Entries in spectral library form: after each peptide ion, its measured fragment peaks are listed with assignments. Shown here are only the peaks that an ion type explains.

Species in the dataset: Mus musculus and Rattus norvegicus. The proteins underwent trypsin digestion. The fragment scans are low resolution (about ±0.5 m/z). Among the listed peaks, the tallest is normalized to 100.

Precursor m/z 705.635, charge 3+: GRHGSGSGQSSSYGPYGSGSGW
205.01 3 <y1>
262.06 6 <y2>
493.20 2 <y5>
550.14 10 <y6>
624.85 23 <b13 2+>
653.38 28 <b14 2+>
783.53 54 <b16 2+>
810.28 6 <y8>
811.09 3 <y8 M+1>
812.06 16 <b17 2+>
824.23 4 <b9>
855.53 32 <b18 2+>
867.30 9 <y9>
868.23 4 <y9 M+1>
884.06 33 <b19 2+>
918.55 23 <b20-H2O 2+>
927.62 64 <b20 2+>
947.13 19 <b21-H2O 2+>
956.11 100 <b21 2+>
Est. probability: 0.99